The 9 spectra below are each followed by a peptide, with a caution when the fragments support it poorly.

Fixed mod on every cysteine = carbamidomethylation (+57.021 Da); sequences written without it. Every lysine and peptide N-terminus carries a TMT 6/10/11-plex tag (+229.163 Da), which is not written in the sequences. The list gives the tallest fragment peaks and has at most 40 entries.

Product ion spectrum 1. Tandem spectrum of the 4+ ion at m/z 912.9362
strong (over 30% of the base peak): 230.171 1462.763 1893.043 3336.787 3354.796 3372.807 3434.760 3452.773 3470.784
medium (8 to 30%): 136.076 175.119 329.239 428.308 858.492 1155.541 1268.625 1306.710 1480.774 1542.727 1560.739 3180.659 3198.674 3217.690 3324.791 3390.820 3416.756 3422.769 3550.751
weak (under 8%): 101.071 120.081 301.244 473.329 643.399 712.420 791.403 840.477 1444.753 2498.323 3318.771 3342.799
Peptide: VVSQSQPGS[Phospho]RS[Phospho]SS[Phospho]PGKLLGSGYGGLTGGSSR
Reliability: 30%
Other candidates: VVSQSQPGS[Phospho]RSS[Phospho]S[Phospho]PGKLLGSGYGGLTGGSSR - 25%; VVSQSQPGSRS[Phospho]S[Phospho]S[Phospho]PGKLLGSGYGGLTGGSSR - 25%
Same sequence; the site is what is uncertain.
Precursor neutral mass: 3647.716 Da
Fragment annotation for the first candidate: imm Q 101.071, imm Y 136.076, y1 175.119, intact tag 230.171, a1 301.244, b1 329.239, b2 428.308, b4 643.399, b5-H2O 712.420, y9 791.403, b6-H2O 840.477, b6 858.492, y13 1155.541, y14 1268.625, y18 1893.043

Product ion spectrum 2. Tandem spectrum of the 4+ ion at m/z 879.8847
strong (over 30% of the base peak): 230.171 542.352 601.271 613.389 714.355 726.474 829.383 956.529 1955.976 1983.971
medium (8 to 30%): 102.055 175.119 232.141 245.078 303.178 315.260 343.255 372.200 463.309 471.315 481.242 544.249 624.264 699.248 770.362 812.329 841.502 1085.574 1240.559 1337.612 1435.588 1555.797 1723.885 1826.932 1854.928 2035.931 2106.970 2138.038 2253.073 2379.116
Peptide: LQAALDDEEAGGRPAMEPGN[Deamidated]GS[Phospho]LDLGGDS[Phospho]AGR
Reliability: 90%
Precursor neutral mass: 3515.510 Da; Order taken from the database: E9-R13, P14-A15, P18-G19, G21-D24, G26-S29
Fragment annotation: imm E 102.055, y1 175.119, intact tag 230.171, y2 232.141, int DE 245.078, y3 303.178, a1 315.260, b1 343.255, y4-H3PO4 372.200, b2 471.315, b3 542.352, y6-H3PO4 544.249, y7-H3PO4 601.271, b4 613.389, y7 699.248, y8-H3PO4 714.355, b5 726.474, y8 812.329, y9-H3PO4 829.383, b6 841.502, b7 956.529, b8 1085.574, y15-H3PO4 1435.588, b13 1555.797, b15 1723.885, a16 1826.932, b16 1854.928, a17 1955.976, b17 1983.971, b19 2138.038, b20 2253.073, b22-H3PO4 2379.116

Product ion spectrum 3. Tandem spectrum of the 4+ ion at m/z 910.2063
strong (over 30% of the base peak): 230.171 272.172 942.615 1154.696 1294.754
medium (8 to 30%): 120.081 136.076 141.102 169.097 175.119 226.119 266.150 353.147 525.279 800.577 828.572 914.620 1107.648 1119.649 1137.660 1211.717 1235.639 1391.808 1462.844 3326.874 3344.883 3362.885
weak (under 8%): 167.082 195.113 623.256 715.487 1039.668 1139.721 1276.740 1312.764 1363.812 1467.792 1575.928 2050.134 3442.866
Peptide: AKGLNPDGT[Phospho]PALSTLGGFS[Phospho]PASKPSS[Phospho]PR
Reliability: 30%
Other candidates: AKGLNPDGTPALS[Phospho]TLGGFS[Phospho]PASKPSS[Phospho]PR - 25%; AKGLNPDGTPALST[Phospho]LGGFS[Phospho]PASKPSS[Phospho]PR - 10%; AKGLNPDGT[Phospho]PALS[Phospho]TLGGFSPASKPSS[Phospho]PR - 10%
Same sequence; the site is what is uncertain.
Precursor neutral mass: 3636.796 Da
Fragment annotation for the first candidate: imm F 120.081, int PA-CO 141.102, int PA 169.097, y1 175.119, intact tag 230.171, y2 272.172, y5-H3PO4 525.279, y5 623.256, b3 715.487, a4 800.577, b4 828.572, a5 914.620, b5 942.615, b6 1039.668, b7-NH3 1137.660, b7 1154.696, b8 1211.717, y9 1235.639, b9-H3PO4 1294.754, b10-H3PO4 1391.808, b11-H3PO4 1462.844, b12-H3PO4 1575.928

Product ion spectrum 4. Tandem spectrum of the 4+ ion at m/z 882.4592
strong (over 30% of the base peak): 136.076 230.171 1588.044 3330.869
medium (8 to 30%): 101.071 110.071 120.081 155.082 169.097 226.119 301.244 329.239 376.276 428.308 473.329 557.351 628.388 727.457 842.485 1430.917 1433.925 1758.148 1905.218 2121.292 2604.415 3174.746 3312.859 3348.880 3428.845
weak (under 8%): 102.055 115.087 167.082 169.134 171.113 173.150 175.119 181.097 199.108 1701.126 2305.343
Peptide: VVEAVN[Deamidated]S[Phospho]DS[Phospho]DSEFGIPKKTTTPK
Reliability: 90%
Precursor neutral mass: 3525.808 Da; Order taken from the database: S7-D10, S11-E12, P16-T21
Fragment annotation: imm E 102.055, imm F 120.081, int AV 171.113, int TP-H2O 181.097, int TP 199.108, intact tag 230.171, a1 301.244, b1 329.239, y1 376.276, b2 428.308, y2 473.329, b3 557.351, b4 628.388, b5 727.457, b6 842.485, y8 1588.044, y9 1701.126, y10 1758.148, y11 1905.218, y13 2121.292, y15-H3PO4 2305.343

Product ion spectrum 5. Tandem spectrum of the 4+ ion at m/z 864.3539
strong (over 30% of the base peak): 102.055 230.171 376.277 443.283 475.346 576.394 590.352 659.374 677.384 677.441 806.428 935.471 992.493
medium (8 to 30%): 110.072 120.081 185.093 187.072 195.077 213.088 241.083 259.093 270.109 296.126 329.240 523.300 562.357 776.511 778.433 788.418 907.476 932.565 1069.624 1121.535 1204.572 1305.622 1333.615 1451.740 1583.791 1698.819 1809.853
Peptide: VNFSEEGET[Phospho]EEDDQDS[Phospho]SHS[Phospho]SVTTVK
Reliability: 25%
Other candidates: VNFSEEGETEEDDQDS[Phospho]S[Phospho]HS[Phospho]SVTTVK - 20%; VNFSEEGET[Phospho]EEDDQDSS[Phospho]HS[Phospho]SVTTVK - 15%; VNFSEEGET[Phospho]EEDDQDS[Phospho]SHSS[Phospho]VTTVK - 15%
Same sequence; the site is what is uncertain.
Precursor neutral mass: 3453.386 Da
Fragment annotation for the first candidate: imm E 102.055, imm H 110.072, imm F 120.081, int EG 187.072, intact tag 230.171, int EE-H2O 241.083, int EE 259.093, b1 329.240, y1 376.277, b2 443.283, y2 475.346, a3 562.357, y3 576.394, b3 590.352, b4-H2O 659.374, b4 677.384, y4 677.441, y5 776.511, a5 778.433, b5-H2O 788.418, b5 806.428, a6 907.476, y7-H3PO4 932.565, b6 935.471, b7 992.493, y8-H3PO4 1069.624, b8 1121.535, b9-H3PO4 1204.572, b10-H3PO4 1333.615

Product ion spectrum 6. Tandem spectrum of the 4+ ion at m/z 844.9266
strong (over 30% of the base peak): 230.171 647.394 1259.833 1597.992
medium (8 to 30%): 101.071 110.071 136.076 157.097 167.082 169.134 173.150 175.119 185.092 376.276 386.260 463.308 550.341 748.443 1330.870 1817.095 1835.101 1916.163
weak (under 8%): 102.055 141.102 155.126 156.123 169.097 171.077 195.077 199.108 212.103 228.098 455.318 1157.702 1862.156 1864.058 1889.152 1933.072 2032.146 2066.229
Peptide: SLKKDAPTS[Phospho]PAS[Phospho]VAS[Phospho]SSSTPSSK
Reliability: 20%
Other candidates: SLKKDAPTS[Phospho]PAS[Phospho]VASSSS[Phospho]TPSSK - 20%; SLKKDAPTS[Phospho]PAS[Phospho]VASS[Phospho]SSTPSSK - 15%; SLKKDAPTS[Phospho]PAS[Phospho]VASSS[Phospho]STPSSK - 15%
Same sequence; the site is what is uncertain.
Precursor neutral mass: 3375.677 Da
Fragment annotation for the first candidate: int AP-CO 141.102, int PS-CO 157.097, int PS-H2O 167.082, int AP 169.097, int PS 185.092, int PT 199.108, intact tag 230.171, y1 376.276, y2 463.308, y3 550.341, y4 647.394, y5 748.443, b5 1259.833, b6 1330.870, b9-H3PO4 1597.992, b11 1864.058, b12-H3PO4 1933.072, b13-H3PO4 2032.146

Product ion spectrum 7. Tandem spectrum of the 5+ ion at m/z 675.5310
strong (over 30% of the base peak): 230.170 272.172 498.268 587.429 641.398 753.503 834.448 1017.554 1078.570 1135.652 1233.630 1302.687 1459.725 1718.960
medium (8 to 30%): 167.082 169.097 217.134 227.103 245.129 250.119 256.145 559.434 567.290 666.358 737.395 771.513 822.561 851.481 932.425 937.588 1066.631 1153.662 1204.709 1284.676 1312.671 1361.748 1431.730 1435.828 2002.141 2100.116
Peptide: KPS[Phospho]PSES[Phospho]PEPWKPFPAVS[Phospho]PEPR
Reliability: 80%
Other candidates: KPSPS[Phospho]ES[Phospho]PEPWKPFPAVS[Phospho]PEPR - 15%
Same sequence; the site is what is uncertain.
Precursor neutral mass: 3372.619 Da
Fragment annotation for the first candidate: int PA 169.097, int PF-CO 217.134, int PE 227.103, intact tag 230.170, int PF 245.129, y2 272.172, y4 498.268, a1 559.434, y5-H3PO4 567.290, b1 587.429, int PWK 641.398, y6-H3PO4 666.358, y7-H3PO4 737.395, b3-H3PO4 753.503, b3-NH3 834.448, b3 851.481, y8 932.425, b5-H3PO4 937.588, b5-H2O 1017.554, b6-H3PO4 1066.631, y10-H3PO4 1078.570, b7-H3PO4 1233.630, y11-H3PO4 1435.828, b9-H3PO4 1459.725, y13-H3PO4 1718.960, b12-H3PO4 2100.116

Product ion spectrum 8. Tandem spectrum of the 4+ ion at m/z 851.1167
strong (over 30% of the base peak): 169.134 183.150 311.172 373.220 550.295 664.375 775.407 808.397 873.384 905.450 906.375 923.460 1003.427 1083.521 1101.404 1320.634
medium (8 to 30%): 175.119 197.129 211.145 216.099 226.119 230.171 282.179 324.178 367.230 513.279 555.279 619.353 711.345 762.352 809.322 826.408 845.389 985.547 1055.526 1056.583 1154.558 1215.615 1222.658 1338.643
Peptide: HGGS[Phospho]PQPLATT[Phospho]PLSQEPVNPPS[Phospho]EAS[Phospho]PTR
Reliability: 65%
Other candidates: HGGS[Phospho]PQPLAT[Phospho]TPLSQEPVNPPS[Phospho]EAS[Phospho]PTR - 15%; HGGS[Phospho]PQPLATTPLS[Phospho]QEPVNPPS[Phospho]EAS[Phospho]PTR - 10%
Same sequence; the site is what is uncertain.
Precursor neutral mass: 3400.438 Da
Fragment annotation for the first candidate: int PV-CO 169.134, y1 175.119, int PL-CO 183.150, int PV 197.129, int PL 211.145, int SQ 216.099, int PQ 226.119, intact tag 230.171, int PVN 311.172, b5-H3PO4²⁺ 324.178, b1 367.230, y3 373.220, y5-H3PO4 513.279, b4-H3PO4 550.295, int PLSQE 555.279, b6-H3PO4 775.407, y7-H3PO4 809.322, a6 845.389, b6 873.384, y8-H3PO4 906.375, b8-H3PO4 985.547, y9-H3PO4 1003.427, a8 1055.526, b9-H3PO4 1056.583, b8 1083.521, y9 1101.404, b9 1154.558, b11-H3PO4 1338.643

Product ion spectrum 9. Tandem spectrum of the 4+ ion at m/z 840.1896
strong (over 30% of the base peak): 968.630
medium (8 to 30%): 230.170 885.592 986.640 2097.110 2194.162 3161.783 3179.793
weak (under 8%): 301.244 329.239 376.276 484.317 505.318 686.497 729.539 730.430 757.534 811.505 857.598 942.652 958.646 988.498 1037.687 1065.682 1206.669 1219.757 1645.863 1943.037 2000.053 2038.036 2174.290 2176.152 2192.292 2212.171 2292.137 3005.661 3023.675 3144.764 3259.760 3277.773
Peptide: VKAQT[Phospho]PPGPSLSGS[Phospho]KSPCPQ[Deamidated]EK
Reliability: 90%
Precursor neutral mass: 3356.729 Da; Order taken from the database: P6-S16, P17-Q20
Fragment annotation: intact tag 230.170, a1 301.244, b1 329.239, y1 376.276, y2 505.318, b2 686.497, a3 729.539, b3 757.534, a4 857.598, b4 885.592, b5-H3PO4 968.630, y6 988.498, b6-H3PO4 1065.682, b8-H3PO4 1219.757, y11-H3PO4 1645.863, y14-H3PO4 1943.037, y15-H3PO4 2000.053, y16-H3PO4 2097.110, y17-H3PO4 2194.162, y17 2292.137

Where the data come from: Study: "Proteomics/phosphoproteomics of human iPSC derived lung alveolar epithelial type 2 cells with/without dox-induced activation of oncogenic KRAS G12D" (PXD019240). The sample was taken from Homo sapiens. enzyme=trypsin. Data were collected on Q Exactive HF-X. Fragments with a clear isotope pattern were recalculated as singly charged ions.